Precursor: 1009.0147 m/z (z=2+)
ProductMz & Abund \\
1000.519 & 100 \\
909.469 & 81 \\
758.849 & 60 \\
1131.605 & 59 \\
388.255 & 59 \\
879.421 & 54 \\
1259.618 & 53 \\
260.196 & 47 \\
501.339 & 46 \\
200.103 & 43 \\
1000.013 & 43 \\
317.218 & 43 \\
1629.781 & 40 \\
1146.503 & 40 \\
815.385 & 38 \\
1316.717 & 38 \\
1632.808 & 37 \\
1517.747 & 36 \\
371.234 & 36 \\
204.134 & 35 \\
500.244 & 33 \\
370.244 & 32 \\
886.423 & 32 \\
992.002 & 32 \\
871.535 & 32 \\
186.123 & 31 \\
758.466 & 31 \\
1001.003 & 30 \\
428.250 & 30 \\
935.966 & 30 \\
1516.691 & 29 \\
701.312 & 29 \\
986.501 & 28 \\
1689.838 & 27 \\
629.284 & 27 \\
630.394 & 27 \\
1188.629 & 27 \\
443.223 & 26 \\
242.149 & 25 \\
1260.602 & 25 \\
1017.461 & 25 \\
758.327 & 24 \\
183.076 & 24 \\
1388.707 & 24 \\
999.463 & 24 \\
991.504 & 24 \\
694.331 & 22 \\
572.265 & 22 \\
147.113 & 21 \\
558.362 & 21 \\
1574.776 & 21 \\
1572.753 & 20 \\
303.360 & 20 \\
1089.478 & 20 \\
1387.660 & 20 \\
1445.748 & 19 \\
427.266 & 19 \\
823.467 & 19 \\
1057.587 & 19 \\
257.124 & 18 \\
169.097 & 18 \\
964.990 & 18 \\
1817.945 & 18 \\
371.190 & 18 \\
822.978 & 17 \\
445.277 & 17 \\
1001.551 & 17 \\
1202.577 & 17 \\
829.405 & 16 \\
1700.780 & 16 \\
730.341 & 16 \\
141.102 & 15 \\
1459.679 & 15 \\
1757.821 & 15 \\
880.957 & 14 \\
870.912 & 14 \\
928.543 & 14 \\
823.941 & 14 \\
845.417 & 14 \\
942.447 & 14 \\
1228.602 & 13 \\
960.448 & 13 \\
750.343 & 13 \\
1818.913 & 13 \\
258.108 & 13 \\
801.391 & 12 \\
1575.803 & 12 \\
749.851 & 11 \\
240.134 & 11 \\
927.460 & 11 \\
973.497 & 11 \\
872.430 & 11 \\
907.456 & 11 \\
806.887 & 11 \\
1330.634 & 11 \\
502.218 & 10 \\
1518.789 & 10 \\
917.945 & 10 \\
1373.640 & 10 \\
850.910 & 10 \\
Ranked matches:
1. AQKDEEKMEIQE[Carbamidomethyl]IQLK (0.40)
2. AQKDEEKMEIQEIQLK[Carbamidomethyl] (0.30)
3. other (0.30)
Interpreted peaks (first sequence):
mz,ion
1000.519,prec-H2O(2+)+i
909.469,y14(2+)
758.849,b12(2+)
388.255,y3
879.421,b14(2+)
260.196,y2
501.339,y4
200.103,b2
1000.013,prec-H2O(2+)
1629.781,b13
815.385,b13(2+)
1316.717,y10
371.234,y3-NH3
370.244,y3-H2O
935.966,b15(2+)
1516.691,b12
701.312,b6
1689.838,y13
1188.629,y9
443.223,b4
242.149,internal-IQ
183.076,b2-NH3
572.265,b5
147.113,y1
1089.478,b9
1445.748,y11
1057.587,y8
964.990,y15-NH3(2+)
1817.945,y14
371.190,internal-EIQ
1202.577,b10
829.405,b7
1757.821,b14
870.912,b14-NH3(2+)
928.543,y7
845.417,y13(2+)
942.447,b8-H2O
960.448,b8
750.343,b12-NH3(2+)
749.851,b12-H2O(2+)
927.460,b15-NH3(2+)
973.497,y15(2+)
806.887,b13-NH3(2+)
1330.634,b11

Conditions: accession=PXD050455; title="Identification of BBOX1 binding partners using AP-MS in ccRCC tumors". Organism of origin: Homo sapiens. Sample details: material: cell-derived xenograft tumor; extract: HA-agarose immunoprecipitate, tryptic digest. Protein cleavage by trypsin. Measured on Q Exactive HF (HCD).